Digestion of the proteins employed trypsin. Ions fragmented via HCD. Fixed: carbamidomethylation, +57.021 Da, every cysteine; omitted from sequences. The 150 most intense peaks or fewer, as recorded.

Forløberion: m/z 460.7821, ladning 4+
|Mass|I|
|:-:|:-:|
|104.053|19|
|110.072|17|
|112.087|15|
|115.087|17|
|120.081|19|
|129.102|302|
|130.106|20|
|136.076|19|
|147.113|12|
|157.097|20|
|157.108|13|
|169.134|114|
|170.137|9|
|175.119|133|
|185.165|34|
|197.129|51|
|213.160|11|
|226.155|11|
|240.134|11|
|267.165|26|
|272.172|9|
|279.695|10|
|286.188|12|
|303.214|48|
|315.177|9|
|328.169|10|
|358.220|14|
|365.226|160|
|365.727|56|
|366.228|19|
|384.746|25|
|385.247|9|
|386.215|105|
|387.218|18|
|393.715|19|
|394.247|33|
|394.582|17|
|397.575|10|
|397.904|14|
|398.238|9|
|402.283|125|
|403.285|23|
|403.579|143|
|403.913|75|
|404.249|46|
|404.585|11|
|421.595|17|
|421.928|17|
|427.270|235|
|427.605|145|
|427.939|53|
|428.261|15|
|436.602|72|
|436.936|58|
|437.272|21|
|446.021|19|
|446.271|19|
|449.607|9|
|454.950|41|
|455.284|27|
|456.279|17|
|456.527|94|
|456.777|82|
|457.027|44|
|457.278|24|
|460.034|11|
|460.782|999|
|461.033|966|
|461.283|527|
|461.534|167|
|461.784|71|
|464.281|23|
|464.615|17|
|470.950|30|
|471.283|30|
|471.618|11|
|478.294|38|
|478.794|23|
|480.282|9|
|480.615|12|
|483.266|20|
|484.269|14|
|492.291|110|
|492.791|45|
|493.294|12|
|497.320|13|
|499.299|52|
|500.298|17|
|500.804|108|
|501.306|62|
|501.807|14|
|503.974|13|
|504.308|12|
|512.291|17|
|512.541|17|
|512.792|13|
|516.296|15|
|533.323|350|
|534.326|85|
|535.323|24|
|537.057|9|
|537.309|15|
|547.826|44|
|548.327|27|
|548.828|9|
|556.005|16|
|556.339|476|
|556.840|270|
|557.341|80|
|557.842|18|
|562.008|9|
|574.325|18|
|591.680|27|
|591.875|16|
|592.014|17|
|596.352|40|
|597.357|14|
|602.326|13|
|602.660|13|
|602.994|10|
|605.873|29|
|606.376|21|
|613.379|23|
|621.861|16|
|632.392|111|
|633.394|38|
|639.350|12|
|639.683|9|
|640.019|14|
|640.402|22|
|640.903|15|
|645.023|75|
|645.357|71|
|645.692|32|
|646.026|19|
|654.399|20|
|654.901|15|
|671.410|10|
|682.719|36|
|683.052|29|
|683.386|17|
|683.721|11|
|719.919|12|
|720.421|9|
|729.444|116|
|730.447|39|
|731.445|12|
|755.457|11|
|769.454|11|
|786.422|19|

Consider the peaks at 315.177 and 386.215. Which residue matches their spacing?
The peaks are 71.038 apart, matching alanine (A) with residue mass 71.037.

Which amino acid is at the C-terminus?
R (arginine).

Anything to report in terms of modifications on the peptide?
No modification to report.

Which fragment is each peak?
- 175.119: y1 +R
- 303.214: y2 +K
- 402.283: y3 +V
- 533.323: y4 +M
- 267.165: y4 2+
- 632.392: y5 +V
- 729.444: y6 +P
- 365.226: y6 2+
- 671.410: y11 2+
- 562.008: y15 3+
- 315.177: b3 +RAS
- 386.215: b4 +A
- 499.299: b5 +I
- 384.746: b7 2+ +LR
- 428.261: b8 2+ +S
- 492.291: b9 2+ +Q
- 556.339: b10 2+ +K
- 403.579: b11 3+ +P
- 654.399: b12 2+ +V
- 436.602: b12 3+
- 719.919: b13 2+ +M
- 480.282: b13 3+
- 769.454: b14 2+ +V
- 556.005: b15 3+ +K
- 157.108: y1-H2O
- 286.188: y2-NH3
- 516.296: y4-NH3
- 547.826: b10-NH3 2+
- 596.352: b11-NH3 2+
- 358.220: a4
- 456.279: precursor-H2O 4+
- 456.527: precursor-NH3 4+
- 460.782: precursor 4+
- 169.134: internal-PV-CO
- 197.129: internal-PV
- 226.155: internal-KP
- 328.169: internal-PVM
- 385.247: internal-SAIL
- 104.053: imm(M)
- 112.087: imm(R-NH3)
- 170.137: internal-PV-CO M+1
- 365.727: y6 2+ M+1
- 366.228: y6 2+ M+2
- 387.218: b4 M+1
- 403.285: y3 M+1
- 403.913: b11 3+ M+1
- 404.249: b11 3+ M+2
- 404.585: b11 3+ M+3
- 436.936: b12 3+ M+1
- 437.272: b12 3+ M+2
- 456.777: precursor-NH3 4+ M+1
- 457.027: precursor-NH3 4+ M+2
- 457.278: precursor-NH3 4+ M+3
- 461.033: precursor 4+ M+1
- 461.283: precursor 4+ M+2
- 461.534: precursor 4+ M+3
- 480.615: b13 3+ M+1
- 492.791: b9 2+ M+1
- 493.294: b9 2+ M+2
- 500.298: b5 M+1
- 534.326: y4 M+1
- 548.327: b10-NH3 2+ M+1
- 548.828: b10-NH3 2+ M+2
- 556.840: b10 2+ M+1
- 557.341: b10 2+ M+2
- 557.842: b10 2+ M+3
- 633.394: y5 M+1
- 654.901: b12 2+ M+1
- 720.421: b13 2+ M+1
- 730.447: y6 M+1
- 731.445: y6 M+2

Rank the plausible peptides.
RASAILRSQKPVMVKR [99%]

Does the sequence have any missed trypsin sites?
After R1, R7 and K15; 3 in total.